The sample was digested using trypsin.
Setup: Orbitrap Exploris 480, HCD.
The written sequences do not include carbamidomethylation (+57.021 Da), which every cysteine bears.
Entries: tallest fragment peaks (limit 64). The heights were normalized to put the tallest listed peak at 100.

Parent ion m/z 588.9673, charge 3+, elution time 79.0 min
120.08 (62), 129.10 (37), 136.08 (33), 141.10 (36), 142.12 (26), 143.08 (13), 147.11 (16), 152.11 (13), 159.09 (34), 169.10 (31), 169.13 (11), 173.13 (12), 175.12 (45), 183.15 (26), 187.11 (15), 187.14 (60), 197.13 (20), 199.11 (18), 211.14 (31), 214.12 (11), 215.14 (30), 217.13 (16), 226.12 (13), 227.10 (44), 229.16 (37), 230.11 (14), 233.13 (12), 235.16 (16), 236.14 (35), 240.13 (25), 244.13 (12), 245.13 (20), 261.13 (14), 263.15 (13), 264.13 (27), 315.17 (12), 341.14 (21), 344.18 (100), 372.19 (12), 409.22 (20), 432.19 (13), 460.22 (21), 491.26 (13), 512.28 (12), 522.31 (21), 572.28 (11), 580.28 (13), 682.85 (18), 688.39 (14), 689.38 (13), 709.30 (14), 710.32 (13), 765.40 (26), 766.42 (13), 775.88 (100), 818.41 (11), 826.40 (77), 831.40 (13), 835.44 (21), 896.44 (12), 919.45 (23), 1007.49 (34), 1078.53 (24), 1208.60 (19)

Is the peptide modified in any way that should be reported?
No modifications to list.

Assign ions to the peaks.
175.12 y1 +R; 409.22 y3 +FS; 522.31 y4 +I; 765.40 y6 +GW; 896.44 y7 +M; 1208.60 y10 +PSQ; 682.85 y11(2+) +R; 775.88 y13(2+) +AD; 826.40 y14(2+) +T; 215.14 b2 +LT; 1007.49 y8-NH3; 197.13 b2-H2O; 187.14 a2; 120.08 imm. F; 159.09 imm. W

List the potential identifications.
1) LTADRPSQMGWIFSR	almost certain, 99%

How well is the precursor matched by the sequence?
Theoretical m/z = 588.9665, thus error = +1.3 ppm.

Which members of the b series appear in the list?
b2.

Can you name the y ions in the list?
y1, y3, y4, y6, y7, y10, y11, y13 and y14.

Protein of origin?
L-type lectin-like domain-containing protein (SEUCBS140593_005292, A0ABP0BVI3, Sporothrix eucalyptigena), residues 65 to 79 (other genes whose proteins hold it: 1).